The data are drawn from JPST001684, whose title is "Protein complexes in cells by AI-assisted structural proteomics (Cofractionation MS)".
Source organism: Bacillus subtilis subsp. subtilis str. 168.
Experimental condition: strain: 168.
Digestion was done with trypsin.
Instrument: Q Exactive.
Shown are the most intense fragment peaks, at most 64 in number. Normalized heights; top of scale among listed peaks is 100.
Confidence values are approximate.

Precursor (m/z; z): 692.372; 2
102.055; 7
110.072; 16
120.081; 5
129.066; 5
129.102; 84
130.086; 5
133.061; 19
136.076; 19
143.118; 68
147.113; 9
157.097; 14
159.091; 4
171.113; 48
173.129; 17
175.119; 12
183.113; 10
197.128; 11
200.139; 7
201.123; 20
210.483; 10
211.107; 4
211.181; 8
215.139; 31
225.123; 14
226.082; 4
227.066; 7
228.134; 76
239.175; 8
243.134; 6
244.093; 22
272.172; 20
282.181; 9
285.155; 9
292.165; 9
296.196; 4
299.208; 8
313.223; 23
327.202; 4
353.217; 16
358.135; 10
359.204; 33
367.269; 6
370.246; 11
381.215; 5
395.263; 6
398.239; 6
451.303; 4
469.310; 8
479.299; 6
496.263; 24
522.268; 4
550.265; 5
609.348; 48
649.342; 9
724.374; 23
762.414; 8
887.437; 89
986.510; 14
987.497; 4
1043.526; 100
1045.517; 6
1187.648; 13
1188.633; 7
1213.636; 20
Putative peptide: GLGLGVYDIHSPR
Posterior probability: 99%
Mods: none
Matched intensity: 65%
Bonds covered: 11 of 12
Source protein: 5-methyltetrahydropteroyltriglutamate--homocysteine methyltransferase (metE, P80877)
Protein positions: 689-701
Measured neutral mass: 1382.729 Da
Order not shown by the fragments: G1-L2
Peak labels:
102.055; 7 ?
110.072; 16 H immonium
120.081; 5 ?
129.066; 5 ?
129.102; 84 int(GV-CO)
130.086; 5 ?
133.061; 19 ?
136.076; 19 Y immonium
143.118; 68 a2
147.113; 9 ?
157.097; 14 int(GV)
159.091; 4 ?
171.113; 48 b2
173.129; 17 ?
175.119; 12 y1
183.113; 10 ?
197.128; 11 ?
200.139; 7 a3
201.123; 20 ?
210.483; 10 ?
211.107; 4 ?
211.181; 8 ?
215.139; 31 ?
225.123; 14 ?
226.082; 4 ?
227.066; 7 ?
228.134; 76 b3
239.175; 8 ?
243.134; 6 ?
244.093; 22 ?
272.172; 20 y2
282.181; 9 ?
285.155; 9 ?
292.165; 9 ?
296.196; 4 ?
299.208; 8 ?
313.223; 23 ?
327.202; 4 int(GLGV)
353.217; 16 ?
358.135; 10 ?
359.204; 33 y3
367.269; 6 ?
370.246; 11 a5
381.215; 5 ?
395.263; 6 ?
398.239; 6 b5
451.303; 4 ?
469.310; 8 ?
479.299; 6 b6-H2O
496.263; 24 y4
522.268; 4 y9++
550.265; 5 ?
609.348; 48 y5
649.342; 9 ?
724.374; 23 y6
762.414; 8 ?
887.437; 89 y7
986.510; 14 y8
987.497; 4 ?
1043.526; 100 y9
1045.517; 6 ?
1187.648; 13 ?
1188.633; 7 ?
1213.636; 20 y11